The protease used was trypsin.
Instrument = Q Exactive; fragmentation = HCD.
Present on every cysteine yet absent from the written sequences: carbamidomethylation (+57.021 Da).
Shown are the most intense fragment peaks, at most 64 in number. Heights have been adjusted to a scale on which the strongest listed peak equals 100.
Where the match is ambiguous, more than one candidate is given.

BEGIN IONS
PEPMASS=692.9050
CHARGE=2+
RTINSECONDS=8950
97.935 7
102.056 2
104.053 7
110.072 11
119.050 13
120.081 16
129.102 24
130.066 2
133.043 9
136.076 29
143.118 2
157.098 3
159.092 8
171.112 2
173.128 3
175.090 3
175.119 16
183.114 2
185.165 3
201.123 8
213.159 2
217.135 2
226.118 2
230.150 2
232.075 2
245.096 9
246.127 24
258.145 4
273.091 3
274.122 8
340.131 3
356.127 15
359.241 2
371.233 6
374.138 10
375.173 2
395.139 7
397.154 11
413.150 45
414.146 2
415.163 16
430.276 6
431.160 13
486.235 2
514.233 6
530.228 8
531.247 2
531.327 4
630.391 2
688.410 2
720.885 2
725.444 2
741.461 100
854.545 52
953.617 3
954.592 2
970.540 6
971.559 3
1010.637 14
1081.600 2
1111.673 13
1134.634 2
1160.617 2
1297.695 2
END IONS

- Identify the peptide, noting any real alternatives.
  CITGVLPTLAALR (near certain, 99%)

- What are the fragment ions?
  internal GV-28 (129.102), a1 (133.043), internal GV (157.098), y1 (175.119), internal VL-28 (185.165), internal VL (213.159), a2 (246.127), internal TGV (258.145), b2 (274.122), y3 (359.241), y7^2 (371.233), b3 (375.173), y4 (430.276), y7 (741.461), y8 (854.545), y9 (953.617), y10 (1010.637), y11 (1111.673)

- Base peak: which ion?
  The signal at m/z 741.461 corresponds to y7, namely the last 7 residues (PTLAALR), charge 1+.